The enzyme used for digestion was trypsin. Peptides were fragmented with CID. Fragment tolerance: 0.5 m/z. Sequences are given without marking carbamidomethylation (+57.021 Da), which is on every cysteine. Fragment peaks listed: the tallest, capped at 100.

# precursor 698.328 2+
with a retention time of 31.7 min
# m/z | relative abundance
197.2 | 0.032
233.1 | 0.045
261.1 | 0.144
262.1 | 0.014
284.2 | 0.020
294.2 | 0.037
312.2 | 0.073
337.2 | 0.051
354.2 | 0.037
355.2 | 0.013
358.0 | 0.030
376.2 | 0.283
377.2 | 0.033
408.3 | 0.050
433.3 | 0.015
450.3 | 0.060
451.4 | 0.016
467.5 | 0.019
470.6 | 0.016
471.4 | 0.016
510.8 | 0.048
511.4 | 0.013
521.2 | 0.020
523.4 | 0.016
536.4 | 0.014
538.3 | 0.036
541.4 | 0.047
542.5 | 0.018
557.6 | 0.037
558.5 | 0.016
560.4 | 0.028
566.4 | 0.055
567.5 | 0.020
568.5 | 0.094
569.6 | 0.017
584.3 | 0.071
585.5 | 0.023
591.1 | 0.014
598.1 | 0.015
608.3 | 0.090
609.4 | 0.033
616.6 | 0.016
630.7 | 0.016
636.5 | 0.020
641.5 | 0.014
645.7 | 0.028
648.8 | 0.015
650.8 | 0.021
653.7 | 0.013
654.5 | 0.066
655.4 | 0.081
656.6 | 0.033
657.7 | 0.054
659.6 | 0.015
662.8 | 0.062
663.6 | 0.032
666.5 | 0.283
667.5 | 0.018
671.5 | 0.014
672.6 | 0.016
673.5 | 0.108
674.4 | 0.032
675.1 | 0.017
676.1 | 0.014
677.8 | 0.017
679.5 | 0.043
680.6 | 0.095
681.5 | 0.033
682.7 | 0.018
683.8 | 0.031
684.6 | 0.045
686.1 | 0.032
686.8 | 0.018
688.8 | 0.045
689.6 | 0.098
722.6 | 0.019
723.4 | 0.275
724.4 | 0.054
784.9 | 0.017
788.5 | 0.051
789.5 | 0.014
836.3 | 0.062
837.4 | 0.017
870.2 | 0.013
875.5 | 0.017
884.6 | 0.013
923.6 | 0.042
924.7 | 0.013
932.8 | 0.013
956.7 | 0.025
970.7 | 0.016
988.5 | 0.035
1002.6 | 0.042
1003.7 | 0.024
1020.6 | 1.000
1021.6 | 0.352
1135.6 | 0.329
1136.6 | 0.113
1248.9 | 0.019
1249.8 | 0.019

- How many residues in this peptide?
  Residue count: 12.

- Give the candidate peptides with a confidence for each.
  M(ox)LDPSIDSLM(ox)NK
How sure: 99%

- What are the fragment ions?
  y3 = 408.3, y5 = 608.3, y6 = 723.4, y8 = 923.6, y9 = 1020.6, y9^2+ = 510.8, y10 = 1135.6, y10^2+ = 568.5, b3 = 376.2, b5 = 560.4, b6 = 673.5, b7 = 788.5, b9 = 988.5, y9-H2O = 1002.6, b6-H2O = 655.4, a2 = 233.1, y2 or b2 = 261.1, precursor-H2O^2+ = 689.6, b3 iso1 = 377.2, y5 iso1 = 609.4, b6-H2O iso1 = 656.6, b6 iso1 = 674.4, y6 iso1 = 724.4, b7 iso1 = 789.5, y8 iso1 = 924.7, y9-H2O iso1 = 1003.7, y9 iso1 = 1021.6, y10 iso1 = 1136.6

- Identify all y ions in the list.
  y3, y5, y6, y8, y9 and y10.

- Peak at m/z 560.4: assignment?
  m/z 560.4 is b5: the first 5 residues (MLDPS), charge 1+.